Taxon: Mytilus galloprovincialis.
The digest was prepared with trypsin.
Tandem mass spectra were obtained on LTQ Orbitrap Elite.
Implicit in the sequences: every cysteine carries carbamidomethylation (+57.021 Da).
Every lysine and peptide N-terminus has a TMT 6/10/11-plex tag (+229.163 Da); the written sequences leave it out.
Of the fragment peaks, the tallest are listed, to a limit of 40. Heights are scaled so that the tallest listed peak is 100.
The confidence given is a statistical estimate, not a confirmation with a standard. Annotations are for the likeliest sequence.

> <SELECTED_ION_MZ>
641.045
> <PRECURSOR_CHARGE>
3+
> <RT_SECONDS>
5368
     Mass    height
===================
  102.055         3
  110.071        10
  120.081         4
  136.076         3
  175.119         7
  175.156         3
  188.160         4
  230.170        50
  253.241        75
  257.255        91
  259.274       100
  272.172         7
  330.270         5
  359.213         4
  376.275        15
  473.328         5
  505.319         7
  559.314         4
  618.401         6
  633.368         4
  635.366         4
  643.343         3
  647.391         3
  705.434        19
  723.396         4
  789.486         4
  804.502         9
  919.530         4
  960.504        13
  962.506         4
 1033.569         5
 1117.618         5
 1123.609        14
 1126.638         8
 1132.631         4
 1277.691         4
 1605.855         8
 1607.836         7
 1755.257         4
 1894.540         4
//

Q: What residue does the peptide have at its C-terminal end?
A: Lysine (K)

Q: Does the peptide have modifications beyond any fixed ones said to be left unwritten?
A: Negative.

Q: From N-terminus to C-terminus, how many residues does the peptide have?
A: The peptide is 11 residues long.

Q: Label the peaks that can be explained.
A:
102.055  imm E
230.170  intact tag
376.275  y1
505.319  y2
559.314  b6++
618.401  y3
635.366  prec-NH3+++
705.434  y4
789.486  b3
804.502  y5
919.530  y6
1033.569  y7
1117.618  b6
1132.631  y8

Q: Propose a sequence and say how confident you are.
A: {"SKDVNDVSLEK": "99%"}

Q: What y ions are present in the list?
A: y1, y2, y3, y4, y5, y6, y7 and y8.

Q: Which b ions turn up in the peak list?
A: b3 and b6.

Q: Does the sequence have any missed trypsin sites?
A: Cleavage did not occur after K2; the total is 1.

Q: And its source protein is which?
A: Calcium/calmodulin-dependent serine protein kinase (MGAL_10B035102, A0A8B6GMN7), residues 536 to 546.